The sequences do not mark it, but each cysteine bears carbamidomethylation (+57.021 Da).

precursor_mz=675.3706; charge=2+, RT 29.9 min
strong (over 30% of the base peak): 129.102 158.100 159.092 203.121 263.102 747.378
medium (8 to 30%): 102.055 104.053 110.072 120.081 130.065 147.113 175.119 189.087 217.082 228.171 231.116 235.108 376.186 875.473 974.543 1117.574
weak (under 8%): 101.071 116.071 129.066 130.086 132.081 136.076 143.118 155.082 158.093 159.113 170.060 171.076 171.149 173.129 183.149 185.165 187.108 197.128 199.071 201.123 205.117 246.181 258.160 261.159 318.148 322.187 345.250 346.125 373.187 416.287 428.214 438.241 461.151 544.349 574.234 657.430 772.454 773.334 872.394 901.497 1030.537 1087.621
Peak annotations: y1 at 175.119; y6 at 747.378; y7 at 875.473; y7^2 at 438.241; y8 at 974.543; y9 at 1087.621; b2 at 263.102; b3 at 376.186; y1-NH3 at 158.093; a2 at 235.108; internal PFQ at 373.187; imm. Q at 101.071; imm. E at 102.055; imm. F at 120.081
Possible sequences:
* DFIVKPFQAER | very likely
Elemental formula: C63H96N16O17
Theoretical neutral mass: 1348.7139 Da
Precursor error: +9.4 ppm
Share of listed intensity explained: 30%
Cleavages seen: 5 of 10
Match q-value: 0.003
Organism: Roseburia intestinalis
Observed mass: 1348.727 Da

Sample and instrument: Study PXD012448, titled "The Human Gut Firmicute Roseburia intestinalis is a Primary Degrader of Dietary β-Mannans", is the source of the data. The sample originates from Roseburia intestinalis L1-82. Conditions of this sample: strain: L1-82; genome: PRJNA30005; medium: YCFA with 0.5% acetylated galactoglucomannan; time: mid-exponential phase. Peptides were generated by digestion with trypsin. Acquisition: HCD on Q Exactive.